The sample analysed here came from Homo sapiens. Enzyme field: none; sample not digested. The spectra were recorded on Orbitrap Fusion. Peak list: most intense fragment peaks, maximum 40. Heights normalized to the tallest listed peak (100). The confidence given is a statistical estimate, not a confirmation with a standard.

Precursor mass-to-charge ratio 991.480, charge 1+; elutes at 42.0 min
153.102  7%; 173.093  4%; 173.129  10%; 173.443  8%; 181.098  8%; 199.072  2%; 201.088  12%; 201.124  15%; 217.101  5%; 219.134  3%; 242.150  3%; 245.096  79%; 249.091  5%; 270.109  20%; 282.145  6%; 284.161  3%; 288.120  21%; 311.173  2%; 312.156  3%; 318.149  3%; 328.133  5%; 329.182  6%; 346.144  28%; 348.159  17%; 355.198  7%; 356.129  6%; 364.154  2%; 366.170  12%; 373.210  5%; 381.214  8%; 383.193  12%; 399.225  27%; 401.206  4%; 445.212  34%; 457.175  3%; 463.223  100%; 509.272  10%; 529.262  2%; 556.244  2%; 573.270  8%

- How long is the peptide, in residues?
  9 amino acid residues.

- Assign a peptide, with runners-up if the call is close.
  1. AESLQPM(ox)TV [99%]

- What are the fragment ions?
  m/z 219.134: y2
m/z 366.170: y3
m/z 463.223: y4
m/z 201.088: b2
m/z 288.120: b3
m/z 401.206: b4
m/z 529.262: b5
m/z 201.124: y2-H2O
m/z 348.159: y3-H2O
m/z 399.225: y4-CH4SO
m/z 445.212: y4-H2O
m/z 573.270: y5-H2O
m/z 383.193: b4-H2O
m/z 173.093: a2
m/z 373.210: a4
m/z 217.101: internal PM(ox)-CO
m/z 242.150: internal LQ
m/z 245.096: internal PM(ox)
m/z 249.091: internal M(ox)T
m/z 311.173: internal SLQ-H2O
m/z 328.133: internal PM(ox)T-H2O
m/z 329.182: internal SLQ
m/z 346.144: internal PM(ox)T

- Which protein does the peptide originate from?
  Plexin-B2 (PLXNB2, O15031), residues 1032 to 1040.

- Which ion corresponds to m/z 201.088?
  mz=201.088; ion=b2; description=the first 2 residues (AE), charge 1+